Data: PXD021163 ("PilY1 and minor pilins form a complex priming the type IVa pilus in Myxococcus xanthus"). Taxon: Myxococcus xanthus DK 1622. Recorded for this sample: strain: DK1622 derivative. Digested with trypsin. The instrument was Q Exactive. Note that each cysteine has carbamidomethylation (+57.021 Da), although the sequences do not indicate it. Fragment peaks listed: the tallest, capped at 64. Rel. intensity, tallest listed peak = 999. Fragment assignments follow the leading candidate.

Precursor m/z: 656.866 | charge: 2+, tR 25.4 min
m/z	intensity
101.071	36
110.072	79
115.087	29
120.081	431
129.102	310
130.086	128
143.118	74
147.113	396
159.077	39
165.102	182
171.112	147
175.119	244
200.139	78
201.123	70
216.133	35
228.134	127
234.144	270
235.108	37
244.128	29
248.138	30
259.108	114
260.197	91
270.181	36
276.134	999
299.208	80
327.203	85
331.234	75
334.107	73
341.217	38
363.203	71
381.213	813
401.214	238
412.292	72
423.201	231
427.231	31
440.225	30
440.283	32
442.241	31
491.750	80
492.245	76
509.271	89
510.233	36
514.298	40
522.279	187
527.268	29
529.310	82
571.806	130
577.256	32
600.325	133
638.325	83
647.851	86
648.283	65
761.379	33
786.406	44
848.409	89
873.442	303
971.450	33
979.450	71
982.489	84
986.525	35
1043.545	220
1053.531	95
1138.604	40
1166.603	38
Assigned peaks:
175.119 y1 +R
401.214 y3 +PE
529.310 y4 +K
786.406 y6 +EQ
873.442 y7 +S
986.525 y8 +L
1043.545 y9 +G
522.279 y9++
571.806 y10++ +V
600.325 y11++ +G
171.112 b2 +LG
270.181 b3 +V
327.203 b4 +G
440.283 b5 +L
1138.604 b11
143.118 a2
299.208 a4
412.292 a5
647.851 precursor-H2O++
101.071 imm(Q)
Proposed peptides:
* LGVGLSEQKPER: near certain
Elemental formula: C56H97N17O19 | Calculated mass: 1311.7147 Da | Matched intensity: 28% | Backbone bonds with an ion: 9 of 11 | Source protein: WD domain G-beta repeat protein (MXAN_0752, Q1DEA5) | Organism: Myxococcus xanthus | Observed mass: 1311.717 Da